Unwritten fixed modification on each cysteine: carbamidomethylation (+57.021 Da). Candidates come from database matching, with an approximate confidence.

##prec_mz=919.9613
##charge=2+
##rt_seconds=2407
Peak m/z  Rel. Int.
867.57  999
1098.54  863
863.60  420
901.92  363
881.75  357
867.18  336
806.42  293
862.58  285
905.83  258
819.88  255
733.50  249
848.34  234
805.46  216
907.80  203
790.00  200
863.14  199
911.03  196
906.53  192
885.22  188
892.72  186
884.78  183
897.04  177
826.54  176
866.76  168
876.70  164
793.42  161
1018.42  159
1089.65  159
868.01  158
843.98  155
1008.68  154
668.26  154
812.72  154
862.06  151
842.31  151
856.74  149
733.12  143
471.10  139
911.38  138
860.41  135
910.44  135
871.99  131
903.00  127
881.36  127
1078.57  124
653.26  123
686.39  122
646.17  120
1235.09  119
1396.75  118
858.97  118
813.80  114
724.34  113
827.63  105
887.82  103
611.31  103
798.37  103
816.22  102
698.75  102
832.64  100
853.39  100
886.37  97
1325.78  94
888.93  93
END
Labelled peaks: y7 at 733.50; y8 at 848.34; y10 at 1098.54; y12 at 1325.78; y13 at 1396.75; y15^2+ at 819.88; y16^2+ at 863.60; b6-17 at 611.31; b7-17 at 724.34; precursor-18^2+ at 911.03
Possible sequences:
- ISELANISYDSANDKAK: 0.99
Modifications: none; Theoretical neutral mass: 1837.9058 Da; Share of listed intensity explained: 21%; Backbone bonds with an ion: 7 of 16

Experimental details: Organism: Arabidopsis thaliana. Sample details: strain: Col-0; material: seedlings; time: 12 days growth; extract: Strep-Tactin affinity purification of TST-AGO1 complexes. Proteolysis: trypsin. Acquired on Orbitrap Fusion with CID. Fragment tolerance: 0.5 m/z.